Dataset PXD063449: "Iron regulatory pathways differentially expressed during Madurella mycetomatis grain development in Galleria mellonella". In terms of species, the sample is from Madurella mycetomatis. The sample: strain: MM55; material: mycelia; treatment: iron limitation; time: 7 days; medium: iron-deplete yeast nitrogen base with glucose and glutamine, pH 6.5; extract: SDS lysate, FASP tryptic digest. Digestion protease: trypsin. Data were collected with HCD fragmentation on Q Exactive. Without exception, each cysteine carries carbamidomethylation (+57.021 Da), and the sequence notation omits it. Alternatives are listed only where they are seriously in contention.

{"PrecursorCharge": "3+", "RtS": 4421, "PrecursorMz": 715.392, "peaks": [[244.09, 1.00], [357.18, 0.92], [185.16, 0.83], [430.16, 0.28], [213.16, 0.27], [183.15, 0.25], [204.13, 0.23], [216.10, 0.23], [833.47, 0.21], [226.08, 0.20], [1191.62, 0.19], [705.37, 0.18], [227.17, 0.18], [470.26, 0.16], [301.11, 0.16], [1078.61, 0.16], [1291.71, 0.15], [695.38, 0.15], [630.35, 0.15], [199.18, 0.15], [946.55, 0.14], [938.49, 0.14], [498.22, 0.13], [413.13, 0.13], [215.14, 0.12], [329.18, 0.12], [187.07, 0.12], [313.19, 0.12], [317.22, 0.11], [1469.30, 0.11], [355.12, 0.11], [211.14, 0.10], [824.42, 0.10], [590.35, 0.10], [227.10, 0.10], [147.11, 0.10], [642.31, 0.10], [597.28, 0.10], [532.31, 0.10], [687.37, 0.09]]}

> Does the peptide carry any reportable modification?
No modification to report.

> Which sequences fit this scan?
LVGENEIVVNMIKDTTALGK (confident, 99%)

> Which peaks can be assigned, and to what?
  357.18 internal NEI
  185.16 a2
  430.16 internal GENE
  213.16 b2
  204.13 y2
  833.47 y8
  1191.62 y11
  705.37 y7
  301.11 internal GEN
  695.38 y13²⁺
  946.55 y9
  313.19 internal VVN
  317.22 y3
  590.35 y6
  147.11 y1
  642.31 b6
  687.37 y7-H2O

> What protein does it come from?
Fatty acid synthase subunit beta (MMYC01_208574, A0A175W241), residues 1230 to 1249.

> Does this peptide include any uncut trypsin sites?
1 missed: after K13.